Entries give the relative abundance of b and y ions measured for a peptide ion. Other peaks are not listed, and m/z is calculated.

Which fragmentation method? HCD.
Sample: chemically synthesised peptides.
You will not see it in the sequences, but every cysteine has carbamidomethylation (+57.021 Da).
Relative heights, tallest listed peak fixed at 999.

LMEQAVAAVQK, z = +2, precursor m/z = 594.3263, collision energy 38
147.113 ... 529 [y1+]
245.132 ... 649 [b2+]
275.171 ... 699 [y2+]
374.174 ... 130 [b3+]
374.240 ... 529 [y3+]
445.277 ... 619 [y4+]
502.233 ... 60 [b4+]
516.314 ... 999 [y5+]
573.270 ... 40 [b5+]
615.382 ... 480 [y6+]
686.420 ... 719 [y7+]
814.478 ... 250 [y8+]
943.521 ... 340 [y9+]
1074.561 ... 90 [y10+]

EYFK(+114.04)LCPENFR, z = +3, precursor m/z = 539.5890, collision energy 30
175.119 ... 20 [y1+]
293.113 ... 40 [b2+]
322.187 ... 20 [y2+]
331.666 ... 220 [y5++]
411.682 ... 70 [y6++]
436.230 ... 100 [y3+]
565.273 ... 80 [y4+]
589.293 ... 30 [y8++]
662.326 ... 999 [y5+]
662.827 ... 50 [y9++]
795.404 ... 20 [b5+]
822.356 ... 120 [y6+]
935.440 ... 70 [y7+]

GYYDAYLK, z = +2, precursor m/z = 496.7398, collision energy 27
147.113 ... 60 [y1+]
221.092 ... 180 [b2+]
260.197 ... 90 [y2+]
386.697 ... 70 [y6++]
423.260 ... 60 [y3+]
468.229 ... 20 [y7++]
494.297 ... 170 [y4+]
609.324 ... 340 [y5+]
772.388 ... 999 [y6+]

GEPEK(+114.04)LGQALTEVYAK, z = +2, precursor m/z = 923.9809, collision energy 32
147.113 ... 190 [y1+]
187.071 ... 50 [b2+]
218.150 ... 320 [y2+]
284.124 ... 30 [b3+]
381.213 ... 490 [y3+]
413.167 ... 30 [b4+]
480.282 ... 260 [y4+]
609.324 ... 130 [y5+]
655.305 ... 150 [b5+]
710.372 ... 280 [y6+]
717.901 ... 140 [y12++]
768.389 ... 160 [b6+]
782.422 ... 40 [y13++]
823.456 ... 170 [y7+]
825.410 ... 30 [b7+]
830.949 ... 779 [y14++]
894.493 ... 280 [y8+]
953.469 ... 20 [b8+]
1022.552 ... 150 [y9+]
1024.506 ... 40 [b9+]
1079.573 ... 999 [y10+]
1192.657 ... 569 [y11+]
1434.795 ... 100 [y12+]
1563.838 ... 40 [y13+]
1660.891 ... 20 [y14+]

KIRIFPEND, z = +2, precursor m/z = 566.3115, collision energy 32
134.045 ... 130 [y1+]
242.186 ... 50 [b2+]
248.088 ... 599 [y2+]
329.724 ... 140 [b5++]
377.130 ... 40 [y3+]
378.250 ... 310 [b6++]
398.287 ... 170 [b3+]
442.771 ... 440 [b7++]
474.183 ... 569 [y4+]
499.793 ... 360 [b8++]
511.371 ... 150 [b4+]
621.251 ... 50 [y5+]
658.440 ... 999 [b5+]
755.493 ... 40 [b6+]
884.535 ... 549 [b7+]
890.437 ... 100 [y7+]
998.578 ... 30 [b8+]
1003.521 ... 80 [y8+]

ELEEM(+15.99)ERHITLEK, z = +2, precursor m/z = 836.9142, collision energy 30
147.113 ... 389 [y1+]
243.134 ... 166 [b2+]
276.155 ... 666 [y2+]
389.239 ... 444 [y3+]
490.287 ... 888 [y4+]
535.732 ... 333 [b8++]
586.808 ... 166 [y9++]
592.274 ... 166 [b9++]
603.371 ... 166 [y5+]
642.798 ... 888 [b10++]
651.330 ... 166 [y10++]
699.340 ... 500 [b11++]
715.851 ... 333 [y11++]
763.861 ... 999 [b12++]
772.393 ... 444 [y12++]
896.531 ... 111 [y7+]
933.398 ... 166 [b7+]
1070.457 ... 389 [b8+]
1183.541 ... 555 [b9+]
1284.589 ... 278 [b10+]
1397.673 ... 278 [b11+]
1526.716 ... 166 [b12+]

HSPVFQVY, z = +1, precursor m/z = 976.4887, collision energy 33
182.081 ... 110 [y1+]
225.098 ... 999 [b2+]
281.150 ... 90 [y2+]
322.151 ... 50 [b3+]
409.208 ... 80 [y3+]
421.219 ... 569 [b4+]
556.277 ... 90 [y4+]
568.288 ... 280 [b5+]
696.346 ... 509 [b6+]
752.398 ... 509 [y6+]
795.415 ... 470 [b7+]
839.430 ... 40 [y7+]

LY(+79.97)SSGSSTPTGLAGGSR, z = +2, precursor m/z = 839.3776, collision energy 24
175.119 ... 30 [y1+]
262.151 ... 20 [y2+]
319.172 ... 40 [y3+]
357.121 ... 350 [b2+]
376.194 ... 220 [y4+]
444.153 ... 150 [b3+]
447.231 ... 250 [y5+]
531.185 ... 90 [b4+]
560.315 ... 40 [y6+]
588.207 ... 50 [b5+]
617.337 ... 100 [y7+]
661.321 ... 50 [y15++]
675.239 ... 70 [b6+]
718.384 ... 30 [y8+]
762.271 ... 50 [b7+]
782.836 ... 30 [y16++]
815.437 ... 999 [y9+]
863.318 ... 140 [b8+]
916.485 ... 190 [y10+]
1003.517 ... 190 [y11+]
1061.419 ... 20 [b10+]
1090.549 ... 110 [y12+]
1118.440 ... 10 [b11+]
1147.570 ... 180 [y13+]
1231.524 ... 70 [b12+]
1234.602 ... 130 [y14+]
1302.561 ... 60 [b13+]
1321.634 ... 300 [y15+]

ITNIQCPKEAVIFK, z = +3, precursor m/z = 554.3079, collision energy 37
147.113 ... 629 [y1+]
204.136 ... 30 [y3++]
215.139 ... 310 [b2+]
294.181 ... 999 [y2+]
329.182 ... 280 [b3+]
407.265 ... 240 [y3+]
417.758 ... 10 [y7++]
442.266 ... 20 [b4+]
466.284 ... 80 [y8++]
506.334 ... 90 [y4+]
546.299 ... 160 [y9++]
570.325 ... 20 [b5+]
577.371 ... 120 [y5+]
610.329 ... 60 [y10++]
666.871 ... 110 [y11++]
706.413 ... 120 [y6+]
723.892 ... 90 [y12++]
730.355 ... 10 [b6+]
774.416 ... 80 [y13++]
827.408 ... 30 [b7+]
834.508 ... 60 [y7+]
931.561 ... 470 [y8+]
1091.592 ... 250 [y9+]
1155.583 ... 10 [b10+]
1219.650 ... 90 [y10+]
1254.651 ... 30 [b11+]
1332.734 ... 20 [y11+]

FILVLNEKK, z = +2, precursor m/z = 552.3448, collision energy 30
147.113 ... 90 [y1+]
261.160 ... 869 [b2+]
374.244 ... 300 [b3+]
422.269 ... 30 [y7++]
473.312 ... 70 [b4+]
518.293 ... 240 [y4+]
631.377 ... 699 [y5+]
730.446 ... 500 [y6+]
843.530 ... 999 [y7+]
956.614 ... 30 [y8+]

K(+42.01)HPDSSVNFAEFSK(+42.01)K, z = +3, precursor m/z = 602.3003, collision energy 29
147.113 ... 60 [y1+]
308.172 ... 410 [b2+]
317.218 ... 370 [y2+]
347.661 ... 10 [b6++]
397.196 ... 60 [b7++]
404.250 ... 460 [y3+]
449.737 ... 10 [y7++]
454.217 ... 260 [b8++]
520.251 ... 60 [b4+]
527.751 ... 250 [b9++]
551.319 ... 639 [y4+]
563.270 ... 80 [b10++]
607.283 ... 50 [b5+]
680.361 ... 759 [y5+]
694.315 ... 360 [b6+]
751.398 ... 629 [y6+]
793.384 ... 350 [b7+]
898.467 ... 140 [y7+]
907.427 ... 999 [b8+]
1012.510 ... 90 [y8+]
1054.495 ... 120 [b9+]
1125.532 ... 20 [b10+]

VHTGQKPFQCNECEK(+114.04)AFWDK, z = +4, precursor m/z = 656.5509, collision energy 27
147.113 ... 290 [y1+]
237.135 ... 969 [b2+]
262.140 ... 300 [y2+]
338.182 ... 160 [b3+]
448.219 ... 320 [y3+]
454.735 ... 190 [y6++]
519.256 ... 50 [y7++]
523.262 ... 60 [b5+]
592.287 ... 60 [b10++]
595.287 ... 490 [y4+]
599.271 ... 200 [y8++]
649.309 ... 190 [b11++]
651.357 ... 140 [b6+]
658.282 ... 100 [y14+++]
666.325 ... 789 [y5+]
713.830 ... 340 [b12++]
725.995 ... 80 [b17+++]
762.674 ... 100 [y17+++]
793.846 ... 80 [b13++]
796.356 ... 999 [y18+++]
826.364 ... 120 [b19+++]
858.367 ... 270 [b14++]
908.462 ... 300 [y6+]
986.919 ... 170 [y14++]
1037.505 ... 170 [y7+]
1197.536 ... 110 [y8+]

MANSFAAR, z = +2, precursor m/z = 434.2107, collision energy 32
175.119 ... 150 [y1+]
203.085 ... 290 [b2+]
246.156 ... 60 [y2+]
317.128 ... 50 [b3+]
317.193 ... 210 [y3+]
404.160 ... 20 [b4+]
464.262 ... 240 [y4+]
551.294 ... 400 [y5+]
665.337 ... 999 [y6+]
736.374 ... 679 [y7+]

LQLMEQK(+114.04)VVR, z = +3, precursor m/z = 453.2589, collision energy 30
175.119 ... 589 [y1+]
242.150 ... 969 [b2+]
274.187 ... 619 [y2+]
308.200 ... 60 [y4++]
355.234 ... 250 [b3+]
372.230 ... 90 [y5++]
373.256 ... 859 [y3+]
436.751 ... 120 [y6++]
486.274 ... 40 [b4+]
502.271 ... 350 [y7++]
558.813 ... 270 [y8++]
615.394 ... 609 [y4+]
622.843 ... 50 [y9++]
743.452 ... 509 [y5+]
872.495 ... 999 [y6+]
1003.535 ... 390 [y7+]